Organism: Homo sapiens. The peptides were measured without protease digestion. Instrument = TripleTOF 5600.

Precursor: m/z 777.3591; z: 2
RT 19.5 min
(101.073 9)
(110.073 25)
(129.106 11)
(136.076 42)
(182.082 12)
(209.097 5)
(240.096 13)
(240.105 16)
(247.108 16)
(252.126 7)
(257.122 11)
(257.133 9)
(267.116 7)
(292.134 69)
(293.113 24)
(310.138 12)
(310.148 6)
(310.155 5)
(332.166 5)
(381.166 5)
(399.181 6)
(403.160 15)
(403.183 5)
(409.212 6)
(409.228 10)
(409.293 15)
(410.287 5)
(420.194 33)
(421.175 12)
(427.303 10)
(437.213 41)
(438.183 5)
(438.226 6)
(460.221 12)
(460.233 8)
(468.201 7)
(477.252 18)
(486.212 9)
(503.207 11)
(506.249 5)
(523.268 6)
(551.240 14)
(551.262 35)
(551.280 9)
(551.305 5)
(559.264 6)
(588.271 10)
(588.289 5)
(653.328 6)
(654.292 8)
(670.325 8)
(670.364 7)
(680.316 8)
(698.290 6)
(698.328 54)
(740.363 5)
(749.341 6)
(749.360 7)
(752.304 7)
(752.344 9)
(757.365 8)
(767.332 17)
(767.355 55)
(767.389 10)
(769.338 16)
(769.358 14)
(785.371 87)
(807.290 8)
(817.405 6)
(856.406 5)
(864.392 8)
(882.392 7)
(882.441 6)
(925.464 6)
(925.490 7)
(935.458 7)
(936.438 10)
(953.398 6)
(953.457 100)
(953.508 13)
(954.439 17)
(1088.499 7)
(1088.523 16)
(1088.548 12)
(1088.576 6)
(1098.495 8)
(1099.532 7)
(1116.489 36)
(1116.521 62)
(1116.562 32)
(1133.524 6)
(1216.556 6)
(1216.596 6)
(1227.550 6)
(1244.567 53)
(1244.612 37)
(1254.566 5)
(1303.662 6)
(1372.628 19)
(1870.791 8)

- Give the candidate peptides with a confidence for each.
    DAIHNFSPAYQQY (99%)

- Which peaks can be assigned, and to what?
  101.073 [immonium Q]; 110.073 [immonium H]; 136.076 [immonium Y]; 182.082 [y1]; 257.122 [int. QQ]; 292.134 [y2-H2O]; 293.113 [y2-NH3]; 310.138 [y2]; 332.166 [int. FSP]; 399.181 [int. HNF]; 409.228 [a4]; 420.194 [y3-H2O]; 421.175 [y3-NH3]; 437.213 [b4]; 460.221 [int. PAYQ]; 486.212 [int. HNFS]; 523.268 [a5]; 551.262 [b5]; 588.289 [int. PAYQQ]; 670.325 [a6]; 680.316 [b6-H2O]; 698.328 [b6]; 752.344 [y6-NH3]; 757.365 [a7]; 767.355 [b7-H2O]; 769.358 [y6]; 785.371 [b7]; 856.406 [y7]; 864.392 [b8-H2O]; 882.392 [b8]; 925.464 [a9]; 935.458 [b9-H2O]; 936.438 [b9-NH3]; 953.457 [b9]; 1088.523 [a10]; 1098.495 [b10-H2O]; 1116.521 [b10]; 1216.596 [a11]; 1227.550 [b11-NH3]; 1244.567 [b11]; 1254.566 [y10]; 1372.628 [b12]

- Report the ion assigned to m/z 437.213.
  m/z: 437.213 | Ion: b4 | Description: the first 4 residues (DAIH), charge 1+